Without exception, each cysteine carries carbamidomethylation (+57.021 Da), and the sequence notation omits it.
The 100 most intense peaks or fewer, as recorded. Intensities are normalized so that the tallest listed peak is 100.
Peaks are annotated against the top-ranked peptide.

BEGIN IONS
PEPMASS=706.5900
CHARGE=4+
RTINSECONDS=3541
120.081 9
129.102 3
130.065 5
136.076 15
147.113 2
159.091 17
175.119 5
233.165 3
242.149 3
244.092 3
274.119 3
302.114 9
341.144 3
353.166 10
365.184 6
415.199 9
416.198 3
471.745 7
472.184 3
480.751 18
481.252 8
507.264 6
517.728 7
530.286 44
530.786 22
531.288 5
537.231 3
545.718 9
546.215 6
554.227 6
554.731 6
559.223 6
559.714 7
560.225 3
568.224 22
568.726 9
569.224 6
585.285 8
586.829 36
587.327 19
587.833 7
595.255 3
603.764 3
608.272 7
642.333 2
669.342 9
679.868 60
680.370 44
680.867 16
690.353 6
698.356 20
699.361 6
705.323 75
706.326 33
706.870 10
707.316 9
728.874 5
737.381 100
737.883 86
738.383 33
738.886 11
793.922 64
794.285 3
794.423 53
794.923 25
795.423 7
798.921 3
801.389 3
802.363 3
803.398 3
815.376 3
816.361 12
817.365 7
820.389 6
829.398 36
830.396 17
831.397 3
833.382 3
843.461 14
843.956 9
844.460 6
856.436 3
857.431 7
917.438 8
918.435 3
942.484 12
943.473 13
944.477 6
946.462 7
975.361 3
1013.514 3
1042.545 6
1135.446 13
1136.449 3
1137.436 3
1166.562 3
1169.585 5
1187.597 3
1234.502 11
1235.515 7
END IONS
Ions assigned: 175.119 y1 +R, 480.751 y8^2, 530.286 y9^2 +V, 586.829 y10^2 +L, 679.868 y11^2 +W, 737.381 y12^2 +D, 793.922 y13^2 +I, 843.461 y14^2 +V, 856.436 y7-NH3, 942.484 y8-H2O, 943.473 y8-NH3, 471.745 y8-H2O^2, 1042.545 y9-NH3, 728.874 y12-NH3^2, 274.119 internal-DW-CO, 302.114 internal-DW, 415.199 internal-IDW, 546.215 internal-HCFT, 120.081 immonium F, 159.091 immonium W, 416.198 internal-IDW isotope, 481.252 y8^2 isotope, 530.786 y9^2 isotope, 531.288 y9^2 2nd isotope, 587.327 y10^2 isotope, 587.833 y10^2 2nd isotope, 680.370 y11^2 isotope, 680.867 y11^2 2nd isotope, 737.883 y12^2 isotope, 738.383 y12^2 2nd isotope, 738.886 y12^2 3rd isotope, 794.423 y13^2 isotope, 794.923 y13^2 2nd isotope, 795.423 y13^2 3rd isotope, 843.956 y14^2 isotope, 844.460 y14^2 2nd isotope, 944.477 y8-NH3 isotope
Sequences that fit:
1. FNHCFTGNCVIDWLVSNQSVRNR (90%)
Modified residues: only the fixed ones | Precursor error: +6.4 ppm | Share of listed intensity explained: 61% | Backbone bonds with an ion: 8 of 22 | From protein: Pleckstrin (PLEK, P08567) | Organism: Homo sapiens | Order not shown by the fragments: F1-C9, S16-N22

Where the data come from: The material is from Homo sapiens. Fragmentation mode: HCD.